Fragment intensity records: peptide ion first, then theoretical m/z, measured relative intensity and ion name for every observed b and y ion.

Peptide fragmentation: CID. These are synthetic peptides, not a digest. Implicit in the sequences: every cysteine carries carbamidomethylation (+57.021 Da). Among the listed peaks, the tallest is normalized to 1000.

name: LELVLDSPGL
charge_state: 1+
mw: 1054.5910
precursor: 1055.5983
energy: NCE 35
mz: [356.218, 373.208, 455.286, 488.235, 568.370, 601.319, 683.397, 700.388, 770.429, 813.472, 867.482, 924.504, 942.514]
intensity: [50, 40, 110, 20, 160, 130, 200, 80, 1000, 80, 90, 200, 30]
assignment: ["b3", "y4", "b4", "y5", "b5", "y6", "b6", "y7", "b7", "y8", "b8", "b9", "y9"]

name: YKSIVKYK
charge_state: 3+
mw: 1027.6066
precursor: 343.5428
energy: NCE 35
mz: [147.113, 155.592, 219.639, 269.173, 292.166, 296.179, 310.176, 325.715, 360.226, 369.231, 379.198, 433.279, 438.271, 441.758, 492.282, 537.340, 591.350, 650.424, 719.445, 737.456]
intensity: [214, 29, 71, 214, 414, 71, 543, 329, 71, 1000, 86, 657, 643, 400, 214, 514, 114, 29, 57, 86]
assignment: ["y1", "y2^2", "y3^2", "y4^2", "b2", "b5^2", "y2", "y5^2", "b6^2", "y6^2", "b3", "y7^2", "y3", "b7^2", "b4", "y4", "b5", "y5", "b6", "y6"]

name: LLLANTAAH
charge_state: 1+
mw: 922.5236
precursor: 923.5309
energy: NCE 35
mz: [298.151, 340.259, 399.199, 411.297, 513.242, 525.340, 584.279, 626.387, 697.363, 768.461, 810.447]
intensity: [158, 79, 211, 132, 421, 290, 631, 158, 1000, 526, 53]
assignment: ["y3", "b3", "y4", "b4", "y5", "b5", "y6", "b6", "y7", "b8", "y8"]

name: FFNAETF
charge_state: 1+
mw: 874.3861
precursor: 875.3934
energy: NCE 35
mz: [267.134, 295.144, 396.177, 409.187, 480.224, 581.257, 609.267, 710.314, 728.325]
intensity: [30, 30, 20, 120, 340, 140, 1000, 1000, 60]
assignment: ["y2", "b2", "y3", "b3", "b4", "y5", "b5", "b6", "y6"]

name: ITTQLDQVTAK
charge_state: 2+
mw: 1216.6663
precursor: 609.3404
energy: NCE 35
mz: [215.139, 218.150, 316.187, 319.198, 331.179, 418.266, 444.245, 451.751, 502.275, 546.325, 552.798, 557.329, 661.352, 672.356, 774.436, 800.415, 899.483, 902.494, 1000.531, 1003.542, 1071.568, 1104.589]
intensity: [122, 61, 12, 183, 24, 110, 134, 37, 1000, 122, 146, 219, 561, 73, 549, 61, 207, 219, 73, 488, 61, 61]
assignment: ["b2", "y2", "b3", "y3", "y6^2", "y4", "b4", "y8^2", "y9^2", "y5", "y10^2", "b5", "y6", "b6", "y7", "b7", "b8", "y8", "b9", "y9", "b10", "y10"]

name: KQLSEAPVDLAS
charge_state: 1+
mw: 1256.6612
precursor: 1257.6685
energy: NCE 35
mz: [457.277, 586.320, 601.319, 657.357, 672.356, 754.409, 853.478, 888.431, 968.505, 1001.515, 1081.589, 1152.626]
intensity: [65, 226, 258, 1000, 194, 65, 258, 32, 903, 65, 290, 387]
assignment: ["b4", "b5", "y6", "b6", "y7", "b7", "b8", "y9", "b9", "y10", "b10", "b11"]

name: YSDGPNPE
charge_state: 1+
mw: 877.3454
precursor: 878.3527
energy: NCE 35
mz: [245.113, 366.130, 423.151, 456.209, 513.230, 520.204, 628.257, 634.247, 715.289, 731.299]
intensity: [30, 40, 20, 140, 230, 20, 410, 1000, 60, 110]
assignment: ["y2", "b3", "b4", "y4", "y5", "b5", "y6", "b6", "y7", "b7"]

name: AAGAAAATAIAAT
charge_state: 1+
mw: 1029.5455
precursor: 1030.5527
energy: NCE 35
mz: [413.214, 484.251, 585.299, 656.336, 769.420, 840.457, 888.479, 911.495]
intensity: [20, 20, 80, 160, 590, 750, 10, 1000]
assignment: ["b6", "b7", "b8", "b9", "b10", "b11", "y11", "b12"]

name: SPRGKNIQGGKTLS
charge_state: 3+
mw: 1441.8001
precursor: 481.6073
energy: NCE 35
mz: [320.182, 341.193, 345.693, 377.222, 398.215, 402.235, 441.251, 448.277, 469.762, 505.298, 526.310, 551.814, 562.320, 612.844, 629.865, 640.353, 669.386, 690.378, 753.437]
intensity: [59, 29, 29, 147, 59, 59, 941, 88, 1000, 29, 147, 59, 971, 235, 294, 177, 235, 88, 59]
assignment: ["y3", "b3", "y7^2", "b7^2", "b4", "y8^2", "b8^2", "y4", "b9^2", "y5", "b5", "y11^2", "y6", "b12^2", "y12^2", "b6", "b13^2", "y7", "b7"]